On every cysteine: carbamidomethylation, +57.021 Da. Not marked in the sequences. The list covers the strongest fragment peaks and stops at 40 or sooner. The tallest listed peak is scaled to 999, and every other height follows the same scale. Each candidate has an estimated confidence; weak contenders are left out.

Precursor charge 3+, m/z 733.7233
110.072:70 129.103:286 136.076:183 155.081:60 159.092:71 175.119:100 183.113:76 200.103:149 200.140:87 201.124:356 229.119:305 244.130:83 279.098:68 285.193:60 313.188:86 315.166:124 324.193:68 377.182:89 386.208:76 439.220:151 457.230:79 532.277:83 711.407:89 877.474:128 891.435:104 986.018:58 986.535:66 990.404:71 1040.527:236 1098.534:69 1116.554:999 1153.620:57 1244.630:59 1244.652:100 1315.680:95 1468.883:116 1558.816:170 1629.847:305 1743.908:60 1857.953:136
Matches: {"EVLDIATAAAKPGITTDELDR": 0.99}
Theoretical neutral mass: 2198.1430 Da | Bonds covered: 10 of 20 | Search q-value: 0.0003 | Protein: Methionine aminopeptidase (Tb10.61.1210, Q4FKC0) | Neutral mass: 2198.148 Da | Order not fixed by the main ion series: E1-V2, T7-A9, P12-D17, E18-D20
Assignments:
int. PG 155.081
y1 175.119
int. AK 200.140
a2 201.124
b2 229.119
int. ATA 244.130
int. ATAA 315.166
b3-18 324.193
y3-17 386.208
b4-18 439.220
b4 457.230
y4 532.277
y19^2+ 986.018
y10-18 1098.534
y10 1116.554
y11 1244.652
y12 1315.680
y15 1558.816
y16 1629.847
y18 1857.953

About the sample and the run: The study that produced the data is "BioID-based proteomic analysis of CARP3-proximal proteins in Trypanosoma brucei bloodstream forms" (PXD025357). organism=Trypanosoma brucei. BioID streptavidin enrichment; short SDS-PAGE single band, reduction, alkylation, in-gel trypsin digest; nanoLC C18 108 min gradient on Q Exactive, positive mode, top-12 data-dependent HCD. Sample details: material: cells; time: bloodstream form. Cleaved with trypsin. Spectra were acquired on Q Exactive. Fragments with a clear isotope pattern were recalculated as singly charged ions.